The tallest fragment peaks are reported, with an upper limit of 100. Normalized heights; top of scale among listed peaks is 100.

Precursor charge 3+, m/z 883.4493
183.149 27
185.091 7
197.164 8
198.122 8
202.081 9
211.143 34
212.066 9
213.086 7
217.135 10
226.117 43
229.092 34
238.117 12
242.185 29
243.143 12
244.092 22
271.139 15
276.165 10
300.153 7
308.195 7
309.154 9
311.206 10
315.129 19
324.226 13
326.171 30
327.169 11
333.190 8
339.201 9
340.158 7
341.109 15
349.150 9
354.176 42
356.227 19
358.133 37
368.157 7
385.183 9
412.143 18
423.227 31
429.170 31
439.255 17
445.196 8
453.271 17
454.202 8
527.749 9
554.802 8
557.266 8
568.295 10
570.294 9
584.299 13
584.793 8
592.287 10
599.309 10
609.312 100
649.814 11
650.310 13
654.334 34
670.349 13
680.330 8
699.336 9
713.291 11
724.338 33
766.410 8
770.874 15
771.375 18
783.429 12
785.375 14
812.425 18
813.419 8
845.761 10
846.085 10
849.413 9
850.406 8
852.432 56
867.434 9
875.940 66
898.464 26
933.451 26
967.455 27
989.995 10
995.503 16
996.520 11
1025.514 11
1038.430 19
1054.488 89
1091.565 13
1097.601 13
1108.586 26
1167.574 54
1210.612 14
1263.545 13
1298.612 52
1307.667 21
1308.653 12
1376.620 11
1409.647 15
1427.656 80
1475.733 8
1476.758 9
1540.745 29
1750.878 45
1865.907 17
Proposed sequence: IKNNEAIDPLIEMLSDKDWFTR (prob. 99%)
Mods: none; Molecular formula: C118H186N30O37S; Monoisotopic mass: 2647.3316 Da; Error: -2.1 ppm; Organism: Nitrospira moscoviensis; Residues the ladder does not order: I1-K2, N4-E5, T21-R22
Labelled peaks: 183.149 PL-CO internal, 185.091 DP-CO internal, 211.143 PL internal, 213.086 DP internal, 229.092 NN internal, 242.185 b2, 243.143 KN internal, 244.092 NE internal, 276.165 y2, 300.153 AID internal, 315.129 NEA internal, 324.226 PLI internal, 326.171 IDP internal, 327.169 b6-NH3 2+, 339.201 b3-NH3, 356.227 b3, 358.133 NNE internal, 423.227 y3, 429.170 NNEA internal, 439.255 IDPL internal, 453.271 PLIE internal, 527.749 y8 2+, 554.802 b10 2+, 592.287 y4-NH3, 599.309 b5, 609.312 y4, 649.814 y10 2+, 650.310 y10 2+ isotope, 670.349 b6, 724.338 y5, 766.410 b7-NH3, 770.874 y12 2+, 771.375 y12 2+ isotope, 783.429 b7, 852.432 y6, 867.434 y14-NH3 2+, 875.940 y14 2+, 898.464 b8, 933.451 y15 2+, 967.455 y7, 989.995 y16 2+, 995.503 b9, 1025.514 y17 2+, 1054.488 y8, 1091.565 b10-NH3, 1108.586 b10, 1167.574 y9, 1298.612 y10, 1409.647 y11-H2O, 1427.656 y11, 1540.745 y12, 1750.878 y14, 1865.907 y15
Probable co-eluting peptide: PEHTM(ox)TPPMPGAIPGAQPGTAPAPPIDFLEYWK [z=4] - 333.190 y2, 713.291 b6, 1038.430 b9, 1210.612 y9, 1263.545 b12, 1307.667 y10, 1376.620 b13

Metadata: Source species: Nitrospira moscoviensis. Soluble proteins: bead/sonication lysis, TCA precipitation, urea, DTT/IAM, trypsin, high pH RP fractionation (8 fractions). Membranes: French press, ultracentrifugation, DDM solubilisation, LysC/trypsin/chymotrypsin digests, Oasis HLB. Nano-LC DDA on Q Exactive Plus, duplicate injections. Sample conditions: run type: fraction series; strain: M-1; genome: NZ_CP011801.1; material: cells; medium: NOB mineral salts medium with nitrite; setting: membrane bioreactor, steady state; extract: soluble protein fraction, high pH reversed-phase fractionated; fraction: high pH fraction 7. Digestion was done with trypsin.